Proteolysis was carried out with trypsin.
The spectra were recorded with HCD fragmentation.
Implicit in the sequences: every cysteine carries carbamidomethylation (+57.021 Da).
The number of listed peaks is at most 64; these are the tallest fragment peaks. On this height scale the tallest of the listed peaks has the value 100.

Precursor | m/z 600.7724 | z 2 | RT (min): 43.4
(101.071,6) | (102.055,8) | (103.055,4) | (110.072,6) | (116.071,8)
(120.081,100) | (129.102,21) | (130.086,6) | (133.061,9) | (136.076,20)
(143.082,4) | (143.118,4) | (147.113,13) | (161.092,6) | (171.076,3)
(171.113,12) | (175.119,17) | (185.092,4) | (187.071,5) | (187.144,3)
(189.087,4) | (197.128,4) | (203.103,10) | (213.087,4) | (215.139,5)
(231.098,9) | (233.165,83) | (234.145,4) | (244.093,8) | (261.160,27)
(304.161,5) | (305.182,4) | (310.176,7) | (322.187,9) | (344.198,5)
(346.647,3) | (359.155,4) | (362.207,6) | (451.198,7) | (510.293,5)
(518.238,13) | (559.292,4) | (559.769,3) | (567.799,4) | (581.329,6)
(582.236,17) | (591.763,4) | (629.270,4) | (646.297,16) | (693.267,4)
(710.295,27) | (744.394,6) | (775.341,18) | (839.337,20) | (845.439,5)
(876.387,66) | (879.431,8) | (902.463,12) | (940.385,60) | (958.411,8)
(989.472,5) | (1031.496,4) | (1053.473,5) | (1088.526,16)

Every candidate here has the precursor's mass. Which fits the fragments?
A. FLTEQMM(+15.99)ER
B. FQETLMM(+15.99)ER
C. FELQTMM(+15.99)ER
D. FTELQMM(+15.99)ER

The answer is A. Matched b and y ions by option: 10 for A, 5 for B, 5 for C and 6 for D.

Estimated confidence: fairly confident, 95%
Ions assigned: 101.07 is immonium Q, 102.06 is immonium E, 120.08 is immonium F, 175.12 is y1+, 187.14 is int(LT-CO), 197.13 is int(LT-H2O), 203.10 is int(TE-CO), 213.09 is int(TE-H2O), 215.14 is int(LT), 231.10 is int(TE), 233.17 is a2+, 261.16 is b2+, 304.16 is y2+, 344.20 is b3-H2O+, 346.65 is y5-H2O++, 359.16 is int(TEQ), 362.21 is b3+, 451.20 is y3+, 518.24 is y8-H2O++, 582.24 is y4+, 591.76 is p-H2O++, 646.30 is y5-CH4SO+, 693.27 is y5-NH3+, 710.30 is y5+, 775.34 is y6-CH4SO+, 839.34 is y6+, 876.39 is y7-CH4SO+, 940.39 is y7+, 989.47 is y8-CH4SO+, 1053.47 is y8+